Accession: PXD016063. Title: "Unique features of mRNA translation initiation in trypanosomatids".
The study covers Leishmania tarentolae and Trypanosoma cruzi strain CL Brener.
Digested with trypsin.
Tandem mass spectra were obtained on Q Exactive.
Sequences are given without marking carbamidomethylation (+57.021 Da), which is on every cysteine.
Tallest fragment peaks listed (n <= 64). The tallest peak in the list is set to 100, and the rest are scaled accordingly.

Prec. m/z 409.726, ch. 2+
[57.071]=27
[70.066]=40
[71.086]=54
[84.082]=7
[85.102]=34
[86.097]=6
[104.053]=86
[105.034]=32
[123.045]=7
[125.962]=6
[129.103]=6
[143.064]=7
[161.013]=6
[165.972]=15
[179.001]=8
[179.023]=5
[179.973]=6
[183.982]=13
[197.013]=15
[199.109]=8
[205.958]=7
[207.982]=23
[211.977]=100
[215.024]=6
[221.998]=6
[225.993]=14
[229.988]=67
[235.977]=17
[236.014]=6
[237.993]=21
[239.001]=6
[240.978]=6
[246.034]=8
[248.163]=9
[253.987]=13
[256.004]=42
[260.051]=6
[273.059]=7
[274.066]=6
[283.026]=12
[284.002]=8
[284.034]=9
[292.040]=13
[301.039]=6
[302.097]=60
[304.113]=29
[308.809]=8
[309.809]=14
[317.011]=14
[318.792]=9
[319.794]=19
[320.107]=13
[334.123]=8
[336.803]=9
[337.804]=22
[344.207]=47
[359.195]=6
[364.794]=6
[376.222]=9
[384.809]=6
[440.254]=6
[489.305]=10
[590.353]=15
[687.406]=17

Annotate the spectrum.
Imm-M at 104.053, y6++ at 344.207, Imm-P at 70.066, y6 at 687.406, y5 at 590.353, y4 at 489.305, y2 at 248.163, y3 at 376.222, Imm-K-NH3 at 84.082, y3-NH3 at 359.195, y1-H2O at 129.103, Imm-L/I at 86.097, int(PTIQ) at 440.254

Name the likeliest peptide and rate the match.
MPTIQTK
Confidence in the match: almost certain, 98%

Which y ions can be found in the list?
y2, y3, y4, y5 and y6.

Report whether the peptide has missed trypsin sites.
It has none.

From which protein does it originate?
Eukaryotic translation initiation factor 5, putative (Tc00.1047053504119.10, Q4CSE1, Trypanosoma cruzi), residues 22 to 28 (not unique: other genes encoding it, 1).

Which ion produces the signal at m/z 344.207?
What appears at m/z 344.207 is y6++, namely the last 6 residues (PTIQTK), charge 2+.